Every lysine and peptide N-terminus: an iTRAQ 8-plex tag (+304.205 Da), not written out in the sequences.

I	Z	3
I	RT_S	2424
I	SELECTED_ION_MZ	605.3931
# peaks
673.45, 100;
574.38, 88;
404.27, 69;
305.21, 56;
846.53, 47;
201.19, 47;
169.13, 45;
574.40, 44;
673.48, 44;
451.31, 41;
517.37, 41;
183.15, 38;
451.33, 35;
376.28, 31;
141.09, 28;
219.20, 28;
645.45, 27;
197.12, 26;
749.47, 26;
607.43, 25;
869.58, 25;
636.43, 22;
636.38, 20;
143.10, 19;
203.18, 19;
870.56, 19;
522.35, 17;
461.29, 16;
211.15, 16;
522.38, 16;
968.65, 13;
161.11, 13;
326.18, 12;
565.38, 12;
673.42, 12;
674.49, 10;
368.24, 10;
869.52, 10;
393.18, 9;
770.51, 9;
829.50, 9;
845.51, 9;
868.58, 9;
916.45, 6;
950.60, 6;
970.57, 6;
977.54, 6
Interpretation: VLGVPVVPLNAK
Match confidence: near certain, 99%
Formula: C71[13C]14H148N20[15N]2O20
Calculated mass: 1813.1651 Da
Explained intensity: 58%
Bonds covered: 11 of 11
Source protein: Ferrous iron transport protein B (TEU_08880, A0A097QVD5)
Taxon: Thermococcus eurythermalis
Matched peaks:
- b4, 673.45
- b3, 574.38
- b1, 404.27
- whole tag, 305.21
- y5, 846.53
- int(VP-28), 169.13
- y1, 451.31
- b2, 517.37
- a1, 376.28
- a4, 645.45
- int(VP), 197.12
- y4, 749.47
- b6, 869.58
- y3, 636.38
- y2, 522.35
- int(PL), 211.15
- b7, 968.65
- b5, 770.51
- y5-17, 829.50
- b7-18, 950.60

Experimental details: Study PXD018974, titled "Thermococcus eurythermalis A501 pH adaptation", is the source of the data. The sample material stems from Thermococcus eurythermalis. Conditions of this sample: strain: A501; material: cells; medium: Thermococcales rich medium; time: mid-exponential phase; mixed conditions: pH 4, pH 7 (control), pH 9; genome: CP008887-CP008888. The sample was digested using trypsin. MS instrument: TripleTOF 5600.